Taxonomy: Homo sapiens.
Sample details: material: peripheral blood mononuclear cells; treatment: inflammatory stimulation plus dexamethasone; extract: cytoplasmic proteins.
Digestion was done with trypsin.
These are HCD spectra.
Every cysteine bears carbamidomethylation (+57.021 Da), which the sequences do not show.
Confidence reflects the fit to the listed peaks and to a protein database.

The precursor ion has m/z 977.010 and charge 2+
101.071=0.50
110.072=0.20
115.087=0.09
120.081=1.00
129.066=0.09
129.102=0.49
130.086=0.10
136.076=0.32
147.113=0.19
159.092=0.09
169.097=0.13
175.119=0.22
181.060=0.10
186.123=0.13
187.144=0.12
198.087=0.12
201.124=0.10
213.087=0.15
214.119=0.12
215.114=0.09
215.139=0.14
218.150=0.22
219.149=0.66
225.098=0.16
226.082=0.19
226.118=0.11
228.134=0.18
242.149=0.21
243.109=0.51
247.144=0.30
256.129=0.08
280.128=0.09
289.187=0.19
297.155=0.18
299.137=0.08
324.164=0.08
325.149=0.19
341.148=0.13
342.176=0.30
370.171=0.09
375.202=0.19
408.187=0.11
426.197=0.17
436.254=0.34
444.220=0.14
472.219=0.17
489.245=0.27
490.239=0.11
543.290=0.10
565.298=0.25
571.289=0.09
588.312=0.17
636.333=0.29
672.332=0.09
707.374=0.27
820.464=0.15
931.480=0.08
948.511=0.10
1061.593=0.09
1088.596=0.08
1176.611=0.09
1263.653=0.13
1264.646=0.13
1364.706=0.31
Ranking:
#1 FVQNVTSDLQLAAEFAAK with an M+1 precursor (highly likely)
Modified residues: none
Molecular formula: C88H138N22O28
Theoretical neutral mass: 1951.0051 Da
Share of listed intensity explained: 69%
Bonds covered: 16 of 17
Protein's organism: Homo sapiens
Marked peaks: F immonium 120.081, a2 219.149, internal-QN 243.109, Q immonium 101.071, y1-H2O 129.102, y4 436.254, y13 1364.706, internal-VQN 342.176, b2 247.144, y6 636.333, y7 707.374, b4 489.245, y5 565.298, y2 218.150, internal-LQ 242.149, b3 375.202, y3 289.187, y1 147.113, internal-VQ 228.134, b4-NH3 472.219, b5 588.312, y8 820.464, y12 M+1 1264.646, internal-NV-CO 186.123, y12 1263.653, internal-NV 214.119, y9 948.511, y2-NH3 201.124, y1-NH3 130.086, y10 1061.593, b5-NH3 571.289, b6-NH3 672.332, y11 1176.611, internal-QN-CO 215.114, y9-NH3 931.480